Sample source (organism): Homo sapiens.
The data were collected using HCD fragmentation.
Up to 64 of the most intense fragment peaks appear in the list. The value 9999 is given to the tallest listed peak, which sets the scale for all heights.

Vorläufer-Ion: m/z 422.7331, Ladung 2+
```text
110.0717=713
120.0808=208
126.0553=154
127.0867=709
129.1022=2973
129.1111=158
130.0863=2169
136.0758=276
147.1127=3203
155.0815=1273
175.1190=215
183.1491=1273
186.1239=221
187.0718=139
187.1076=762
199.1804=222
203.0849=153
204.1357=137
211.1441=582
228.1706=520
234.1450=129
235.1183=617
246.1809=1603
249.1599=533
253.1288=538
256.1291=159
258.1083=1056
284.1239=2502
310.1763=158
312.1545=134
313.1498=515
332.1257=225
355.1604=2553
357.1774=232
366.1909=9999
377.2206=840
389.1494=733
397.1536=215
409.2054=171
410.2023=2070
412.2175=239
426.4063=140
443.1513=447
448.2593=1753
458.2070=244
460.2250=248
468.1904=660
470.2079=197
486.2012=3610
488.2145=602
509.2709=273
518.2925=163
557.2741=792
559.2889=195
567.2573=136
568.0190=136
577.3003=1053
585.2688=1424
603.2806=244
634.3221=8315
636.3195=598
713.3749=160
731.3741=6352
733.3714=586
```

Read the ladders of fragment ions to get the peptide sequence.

The precursor, m/z 422.7331 with charge state 2+, has neutral mass 843.452 Da.

From a start of water plus a proton (19.018), the y ions read from the C-terminal end:
y1 147.1127: +128.0949 = K
y2 246.1809: +99.0682 = V
y3 377.2206: +131.0397 = M
y4 448.2593: +71.0387 = A
y5 577.3003: +129.0410 = E
y6 634.3221: +57.0218 = G
y7 731.3741: +97.0520 = P
Taking the last y ion from MH+ leaves 113.08 = L/I

Assigned peptide IPGEAMVK, theoretical mass 843.452 Da. The ladders do not distinguish L from I.

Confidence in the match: 99%
What each peak is: 147.1127 = y1, 246.1809 = y2, 377.2206 = y3, 448.2593 = y4, 577.3003 = y5, 634.3221 = y6, 731.3741 = y7, 366.1909 = y7++, 211.1441 = b2, 129.1022 = y1-H2O, 130.0863 = y1-NH3, 228.1706 = y2-H2O, 559.2889 = y5-H2O, 183.1491 = a2, 127.0867 = int(PG-CO), 155.0815 = int(PG), 187.0718 = int(GE), 203.0849 = int(AM), 258.1083 = int(GEA), 284.1239 = int(PGE), 332.1257 = int(EAM), 355.1604 = int(PGEA), 389.1494 = int(GEAM), 486.2012 = int(PGEAM), 585.2688 = int(PGEAMV)